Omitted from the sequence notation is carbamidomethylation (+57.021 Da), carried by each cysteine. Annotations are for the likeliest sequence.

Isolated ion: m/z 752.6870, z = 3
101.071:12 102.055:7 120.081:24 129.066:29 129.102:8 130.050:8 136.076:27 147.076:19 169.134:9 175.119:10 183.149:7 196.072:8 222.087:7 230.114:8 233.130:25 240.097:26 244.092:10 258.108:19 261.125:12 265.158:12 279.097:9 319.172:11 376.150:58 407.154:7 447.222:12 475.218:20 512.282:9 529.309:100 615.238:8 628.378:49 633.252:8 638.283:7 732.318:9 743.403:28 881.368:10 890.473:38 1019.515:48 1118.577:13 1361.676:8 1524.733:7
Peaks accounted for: Imm-Q 101.071 | a(1) 102.055 | Imm-F 120.081 | b(1) 130.050 | Imm-Y 136.076 | y(1) 175.119 | a(2) 230.114 | internal-PY-28 233.130 | b(2)-18 240.097 | internal-DQ 244.092 | b(2) 258.108 | internal-PY 261.125 | y(5)^2+ 265.158 | internal-YD 279.097 | y(3) 319.172 | internal-PYD 376.150 | internal-YDQ 407.154 | internal-PYDV 475.218 | y(5)-17 512.282 | y(5) 529.309 | b(5)-18 615.238 | y(6) 628.378 | b(5) 633.252 | internal-PYDVY 638.283 | b(6) 732.318 | y(7) 743.403 | y(8) 890.473 | y(9) 1019.515 | y(10) 1118.577 | y(12) 1361.676 | y(13) 1524.733
Candidate: (+27.99)-TQPYDVYDQVEFDVPIGSR, 0.70; alternatively T(+27.99)QPYDVYDQVEFDVPIGSR, 0.20
Protein: NADH dehydrogenase [ubiquinone] iron-sulfur protein 2, mitochondrial (Ndufs2, Q91WD5)
Taxon: Mus musculus

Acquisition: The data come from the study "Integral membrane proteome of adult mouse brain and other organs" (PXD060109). Material from Mus musculus was analysed. Sample details: genotype: wild type; material: heart; extract: integral membrane fraction (carbonate-extracted); time: adult. Digested with trypsin.